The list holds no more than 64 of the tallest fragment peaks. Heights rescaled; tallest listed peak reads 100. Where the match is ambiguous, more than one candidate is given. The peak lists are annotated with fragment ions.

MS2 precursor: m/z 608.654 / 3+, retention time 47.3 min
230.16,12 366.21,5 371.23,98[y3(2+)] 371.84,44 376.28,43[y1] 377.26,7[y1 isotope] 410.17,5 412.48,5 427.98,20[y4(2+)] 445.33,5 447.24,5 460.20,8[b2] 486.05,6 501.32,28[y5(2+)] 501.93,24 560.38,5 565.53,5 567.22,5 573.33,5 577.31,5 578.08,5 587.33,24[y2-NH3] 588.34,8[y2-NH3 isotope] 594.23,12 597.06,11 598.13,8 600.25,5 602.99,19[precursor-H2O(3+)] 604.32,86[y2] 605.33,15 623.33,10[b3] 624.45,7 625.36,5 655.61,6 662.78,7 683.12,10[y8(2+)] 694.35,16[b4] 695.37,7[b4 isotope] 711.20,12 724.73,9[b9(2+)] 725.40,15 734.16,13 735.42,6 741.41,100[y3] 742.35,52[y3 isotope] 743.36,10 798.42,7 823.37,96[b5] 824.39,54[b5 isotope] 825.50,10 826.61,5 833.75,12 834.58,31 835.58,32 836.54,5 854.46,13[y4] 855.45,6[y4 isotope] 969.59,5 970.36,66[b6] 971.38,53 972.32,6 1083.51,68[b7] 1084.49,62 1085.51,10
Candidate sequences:
1. (tmt)-TEYAEFLHC(nem)K(tmt) (secure, 99%)
Theoretical neutral mass: 1822.9330 Da; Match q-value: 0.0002; Residues whose order the peaks leave open: T1-E2

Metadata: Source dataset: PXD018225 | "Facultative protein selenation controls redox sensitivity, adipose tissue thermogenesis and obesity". Taxon: Mus musculus. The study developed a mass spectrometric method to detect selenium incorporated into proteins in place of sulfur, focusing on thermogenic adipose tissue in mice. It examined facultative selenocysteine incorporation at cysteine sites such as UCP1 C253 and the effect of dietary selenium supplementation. Digest: trypsin. Spectra from LTQ Orbitrap Velos, fragmentation method CID. Fragment tolerance: 0.5 m/z.